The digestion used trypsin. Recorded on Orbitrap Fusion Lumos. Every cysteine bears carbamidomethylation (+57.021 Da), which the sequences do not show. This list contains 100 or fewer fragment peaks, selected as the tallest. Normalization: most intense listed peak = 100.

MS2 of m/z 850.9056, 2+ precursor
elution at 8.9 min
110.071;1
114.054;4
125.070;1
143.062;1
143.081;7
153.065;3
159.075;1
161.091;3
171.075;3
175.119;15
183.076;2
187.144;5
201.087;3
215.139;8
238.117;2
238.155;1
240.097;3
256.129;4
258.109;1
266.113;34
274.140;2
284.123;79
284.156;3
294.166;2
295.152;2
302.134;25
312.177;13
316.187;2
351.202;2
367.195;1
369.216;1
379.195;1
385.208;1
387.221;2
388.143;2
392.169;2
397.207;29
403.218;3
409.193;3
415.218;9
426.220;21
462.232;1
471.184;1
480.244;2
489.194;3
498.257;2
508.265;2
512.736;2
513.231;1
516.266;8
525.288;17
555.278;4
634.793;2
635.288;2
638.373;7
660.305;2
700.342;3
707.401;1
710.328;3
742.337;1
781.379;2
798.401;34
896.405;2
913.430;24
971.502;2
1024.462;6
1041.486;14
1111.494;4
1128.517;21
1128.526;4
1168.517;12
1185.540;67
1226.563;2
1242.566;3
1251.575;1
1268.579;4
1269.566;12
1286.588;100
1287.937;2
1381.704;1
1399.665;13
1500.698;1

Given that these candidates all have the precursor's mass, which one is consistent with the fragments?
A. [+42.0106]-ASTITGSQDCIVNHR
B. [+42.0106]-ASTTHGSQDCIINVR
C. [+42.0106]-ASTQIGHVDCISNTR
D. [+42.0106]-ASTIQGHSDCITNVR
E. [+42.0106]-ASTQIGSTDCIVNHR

The answer is [+42.0106]-ASTITGSQDCIVNHR, option A.

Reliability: confident
Peak identities: 110.07 -> Imm-H, 114.05 -> b1, 159.08 -> int(TG), 175.12 -> y1, 183.08 -> b2-18, 187.14 -> int(TI-28), 201.09 -> b2, 215.14 -> int(TI), 274.14 -> a3, 284.12 -> b3-18, 294.17 -> y2-18, 295.15 -> y2-17, 302.13 -> b3, 312.18 -> y2, 316.19 -> int(TIT), 387.22 -> a4, 388.14 -> int(GSQD), 397.21 -> b4-18, 403.22 -> int(STIT), 409.19 -> y3-17, 415.22 -> b4, 426.22 -> y3, 498.26 -> b5-18, 508.27 -> y4-17, 512.74 -> y8-17^2, 516.27 -> b5, 525.29 -> y4, 555.28 -> b6-18, 634.79 -> y11-18^2, 635.29 -> y11-17^2, 638.37 -> y5, 700.34 -> y12^2, 781.38 -> y6-17, 798.40 -> y6, 896.41 -> y7-17, 913.43 -> y7, 1024.46 -> y8-17, 1041.49 -> y8, 1111.49 -> y9-17, 1128.52 -> y9, 1168.52 -> y10-17, 1185.54 -> y10, 1268.58 -> y11-18, 1269.57 -> y11-17, 1286.59 -> y11, 1399.67 -> y12